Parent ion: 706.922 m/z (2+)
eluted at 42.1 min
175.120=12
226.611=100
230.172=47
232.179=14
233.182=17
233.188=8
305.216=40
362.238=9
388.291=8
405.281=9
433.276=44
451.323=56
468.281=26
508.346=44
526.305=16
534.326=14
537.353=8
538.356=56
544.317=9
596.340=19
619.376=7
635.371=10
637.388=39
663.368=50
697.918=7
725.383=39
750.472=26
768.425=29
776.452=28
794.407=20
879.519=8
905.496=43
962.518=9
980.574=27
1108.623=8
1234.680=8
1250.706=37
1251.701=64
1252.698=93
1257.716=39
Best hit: (+304.21)-QTEIEGK(+304.21) 99%
Elemental formula: C49[13C]14H107N11[15N]4O20
Theoretical neutral mass: 1411.8168 Da
Matched intensity: 40%
Backbone bonds with an ion: 6 of 6
Organism: Mus musculus
Measured neutral mass: 1411.829 Da
Order not shown by the fragments: none
Peak labels:
  305.216 intact tag
  405.281 a(1)
  433.276 b(1)
  451.323 y(1)
  508.346 y(2)
  534.326 b(2)
  619.376 y(3)-H2O
  635.371 a(3)
  637.388 y(3)
  663.368 b(3)
  697.918 prec-H2O²⁺
  750.472 y(4)
  776.452 b(4)
  879.519 y(5)
  905.496 b(5)
  962.518 b(6)
  980.574 y(6)

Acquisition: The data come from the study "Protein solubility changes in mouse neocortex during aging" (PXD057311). Sample species: Mus musculus. Sample conditions: run type: fraction series; material: neocortex; fraction: basic pH fraction 54. Enzyme: trypsin. The peptide ions were fragmented by HCD; the mass spectrometer was Orbitrap Exploris 480.